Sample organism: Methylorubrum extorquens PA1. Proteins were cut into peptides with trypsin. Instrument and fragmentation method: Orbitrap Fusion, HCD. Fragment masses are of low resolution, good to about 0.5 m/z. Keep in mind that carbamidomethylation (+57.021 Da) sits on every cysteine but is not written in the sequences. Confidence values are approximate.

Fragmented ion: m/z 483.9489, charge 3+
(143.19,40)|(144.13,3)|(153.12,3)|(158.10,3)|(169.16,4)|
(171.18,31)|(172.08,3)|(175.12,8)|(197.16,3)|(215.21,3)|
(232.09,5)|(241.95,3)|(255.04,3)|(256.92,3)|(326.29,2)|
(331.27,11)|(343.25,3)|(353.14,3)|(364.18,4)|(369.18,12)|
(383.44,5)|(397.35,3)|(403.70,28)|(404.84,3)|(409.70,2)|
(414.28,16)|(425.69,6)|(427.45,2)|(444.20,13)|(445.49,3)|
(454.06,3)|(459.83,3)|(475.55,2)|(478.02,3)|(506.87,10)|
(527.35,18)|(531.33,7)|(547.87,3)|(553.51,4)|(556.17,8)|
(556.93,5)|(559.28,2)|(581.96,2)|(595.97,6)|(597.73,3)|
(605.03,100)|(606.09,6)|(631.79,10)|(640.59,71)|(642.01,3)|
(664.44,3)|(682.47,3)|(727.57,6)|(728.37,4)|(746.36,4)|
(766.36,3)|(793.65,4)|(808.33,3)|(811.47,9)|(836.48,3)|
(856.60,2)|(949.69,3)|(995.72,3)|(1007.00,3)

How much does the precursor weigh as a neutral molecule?
The m/z less the proton mass (1.00728), all multiplied by 3, is 1448.825 Da.

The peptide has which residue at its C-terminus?
Arginine (R).

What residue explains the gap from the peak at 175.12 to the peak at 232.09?
The match is glycine (G): gap 56.97, residue mass 57.02.

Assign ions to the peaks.
143.19 -> a2 | 153.12 -> b2-18 | 171.18 -> b2 | 175.12 -> y1 | 232.09 -> y2 | 331.27 -> y3 | 403.70 -> y10^3 | 444.20 -> y4 | 506.87 -> y8^2 | 556.17 -> y9^2 | 605.03 -> y10^2 | 631.79 -> y11-18^2 or y11-17^2 | 640.59 -> y11^2 | 727.57 -> y6 | 856.60 -> y7

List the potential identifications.
GLAPVREPWIVGR (high)

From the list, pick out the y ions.
y1, y2, y3, y4, y6, y7, y8, y9, y10 and y11.